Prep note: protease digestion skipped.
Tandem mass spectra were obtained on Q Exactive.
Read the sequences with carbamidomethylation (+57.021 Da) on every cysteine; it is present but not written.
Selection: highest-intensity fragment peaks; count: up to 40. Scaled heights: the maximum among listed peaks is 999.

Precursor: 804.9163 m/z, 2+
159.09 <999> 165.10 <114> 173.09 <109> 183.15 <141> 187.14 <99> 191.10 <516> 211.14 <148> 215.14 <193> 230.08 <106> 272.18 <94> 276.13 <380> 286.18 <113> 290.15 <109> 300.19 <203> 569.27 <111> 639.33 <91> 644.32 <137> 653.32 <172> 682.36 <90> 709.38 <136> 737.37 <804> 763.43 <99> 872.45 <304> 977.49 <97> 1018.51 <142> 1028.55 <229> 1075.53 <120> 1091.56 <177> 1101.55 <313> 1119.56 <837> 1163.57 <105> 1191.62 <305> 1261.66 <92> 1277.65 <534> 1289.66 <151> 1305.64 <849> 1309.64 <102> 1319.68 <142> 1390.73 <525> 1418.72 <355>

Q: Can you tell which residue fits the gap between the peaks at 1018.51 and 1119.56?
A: Taking the difference yields 101.05, in agreement with threonine (T), residue mass 101.05.

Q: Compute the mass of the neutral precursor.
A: The expression (m/z − 1.00728) × 2 evaluates to 1607.818 Da.

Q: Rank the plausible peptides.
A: AAFQYRPPSTWLTA 0.99

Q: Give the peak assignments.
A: 191.10 = y(2) | 872.45 = y(8) | 1028.55 = y(9) | 1191.62 = y(10) | 1319.68 = y(11) | 290.15 = b(3) | 737.37 = b(6) | 1018.51 = b(9) | 1119.56 = b(10) | 1305.64 = b(11) | 653.32 = b(11)²⁺ | 1418.72 = b(12) | 173.09 = y(2)-H2O | 286.18 = y(3)-H2O | 1101.55 = b(10)-H2O | 644.32 = b(11)-H2O²⁺ | 709.38 = a(6) | 1091.56 = a(10) | 1277.65 = a(11) | 1390.73 = a(12) | 187.14 = internal LT-CO | 215.14 = internal LT | 276.13 = internal FQ | 569.27 = internal PPSTW | 682.36 = internal PPSTWL | 159.09 = imm. W

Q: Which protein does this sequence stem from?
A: Complement C3 (C3, Q2UVX4, Bos taurus), residues 1066 to 1079.

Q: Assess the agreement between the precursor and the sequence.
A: Computed m/z 804.9121, giving +5.2 ppm error.

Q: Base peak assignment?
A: You are looking at imm. W at m/z 159.09, which corresponds to the immonium ion of tryptophan.